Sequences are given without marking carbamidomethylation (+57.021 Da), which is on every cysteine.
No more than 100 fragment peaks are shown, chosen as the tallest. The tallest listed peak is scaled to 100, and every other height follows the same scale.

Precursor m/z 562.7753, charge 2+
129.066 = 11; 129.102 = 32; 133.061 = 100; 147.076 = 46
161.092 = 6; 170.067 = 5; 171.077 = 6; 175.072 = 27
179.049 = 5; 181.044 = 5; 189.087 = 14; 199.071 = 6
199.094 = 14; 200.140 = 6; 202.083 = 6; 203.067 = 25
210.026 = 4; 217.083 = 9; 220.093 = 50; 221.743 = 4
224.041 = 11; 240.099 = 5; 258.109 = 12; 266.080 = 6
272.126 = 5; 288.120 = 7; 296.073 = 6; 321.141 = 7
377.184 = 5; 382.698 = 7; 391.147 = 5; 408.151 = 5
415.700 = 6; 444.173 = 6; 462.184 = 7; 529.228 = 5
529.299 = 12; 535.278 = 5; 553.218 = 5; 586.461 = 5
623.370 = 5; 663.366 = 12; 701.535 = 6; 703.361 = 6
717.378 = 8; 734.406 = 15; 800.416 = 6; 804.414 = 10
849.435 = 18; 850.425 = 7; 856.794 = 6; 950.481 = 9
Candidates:
1. SSTDAKITTSN (secure, 99%)
Mods: none
Chemical formula: C44H77N13O21
Calculated mass: 1123.5357 Da
Mass error: +0.3 ppm
Bonds covered: 9 of 10
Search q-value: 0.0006
Source protein: 28S ribosomal protein S18c, mitochondrial (LOC113494957, A0A7E5VLY6)
Position in protein: 25-35
Species: Trichoplusia ni
Termini: one end was not made by the enzyme
Order taken from the database: none
Explained peaks: 133.061 is y1 +N | 220.093 is y2 +S | 321.141 is y3 +T | 535.278 is y5 +IT | 663.366 is y6 +K | 734.406 is y7 +A | 849.435 is y8 +D | 950.481 is y9 +T | 175.072 is b2 +SS | 391.147 is b4 +TD | 462.184 is b5 +A | 703.361 is b7 +KI | 804.414 is b8 +T | 202.083 is y2-H2O | 203.067 is y2-NH3 | 717.378 is y7-NH3 | 258.109 is b3-H2O | 444.173 is b5-H2O | 147.076 is a2 | 161.092 is ST-CO internal | 171.077 is ST-H2O internal | 189.087 is ST internal | 199.071 is TD-H2O internal | 200.140 is AK internal | 217.083 is TD internal | 288.120 is TDA internal

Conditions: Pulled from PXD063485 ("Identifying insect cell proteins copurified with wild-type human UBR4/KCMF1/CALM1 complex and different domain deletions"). The sample was prepared from Trichoplusia ni. Sample details: strain: High Five cells; material: purified recombinant human UBR4/KCMF1/CALM1 complex with copurified insect proteins; extract: HisTrap affinity and size-exclusion purification. The protein sample was treated with Asp-N for digestion. Spectra were acquired by HCD fragmentation; the instrument was Orbitrap Exploris 480.